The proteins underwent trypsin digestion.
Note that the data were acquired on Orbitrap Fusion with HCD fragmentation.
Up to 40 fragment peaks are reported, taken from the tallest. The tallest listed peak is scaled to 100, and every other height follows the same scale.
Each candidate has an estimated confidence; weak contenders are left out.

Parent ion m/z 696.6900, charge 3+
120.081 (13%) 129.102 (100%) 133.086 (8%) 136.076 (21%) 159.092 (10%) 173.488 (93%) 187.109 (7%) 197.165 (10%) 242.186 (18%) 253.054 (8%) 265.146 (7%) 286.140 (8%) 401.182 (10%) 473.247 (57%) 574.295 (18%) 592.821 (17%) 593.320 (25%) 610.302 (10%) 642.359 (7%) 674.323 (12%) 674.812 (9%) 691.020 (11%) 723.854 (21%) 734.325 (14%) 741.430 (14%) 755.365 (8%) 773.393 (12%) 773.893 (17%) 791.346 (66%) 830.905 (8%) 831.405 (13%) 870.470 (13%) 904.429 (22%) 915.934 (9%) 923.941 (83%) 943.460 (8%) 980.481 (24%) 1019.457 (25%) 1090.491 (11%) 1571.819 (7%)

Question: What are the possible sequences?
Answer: KIWDVVEKADIGC[Carbamidomethyl]TPGSGR - 0.99

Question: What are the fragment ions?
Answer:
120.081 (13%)[n/a] 129.102 (100%)[n/a] 133.086 (8%)[n/a] 136.076 (21%)[n/a] 159.092 (10%)[immonium W] 173.488 (93%)[n/a] 187.109 (7%)[n/a] 197.165 (10%)[n/a] 242.186 (18%)[b2] 253.054 (8%)[n/a] 265.146 (7%)[n/a] 286.140 (8%)[internal DIG] 401.182 (10%)[internal WDV] 473.247 (57%)[y5] 574.295 (18%)[y6] 592.821 (17%)[b10^2] 593.320 (25%)[n/a] 610.302 (10%)[n/a] 642.359 (7%)[b5] 674.323 (12%)[y13^2] 674.812 (9%)[n/a] 691.020 (11%)[precursor-NH3^3] 723.854 (21%)[y14^2] 734.325 (14%)[y7] 741.430 (14%)[b6] 755.365 (8%)[n/a] 773.393 (12%)[y15^2] 773.893 (17%)[y15^2 iso1] 791.346 (66%)[y8] 830.905 (8%)[y16^2] 831.405 (13%)[y16^2 iso1] 870.470 (13%)[b7] 904.429 (22%)[y9] 915.934 (9%)[n/a] 923.941 (83%)[y17^2] 943.460 (8%)[n/a] 980.481 (24%)[y18^2] 1019.457 (25%)[y10] 1090.491 (11%)[y11] 1571.819 (7%)[n/a]

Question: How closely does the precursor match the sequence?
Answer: The theoretical m/z is 696.6896, which gives an error of +0.6 ppm.

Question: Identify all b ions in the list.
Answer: b2, b5, b6, b7 and b10.

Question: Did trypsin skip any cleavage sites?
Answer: Missed sites: 2, after K1 and K8.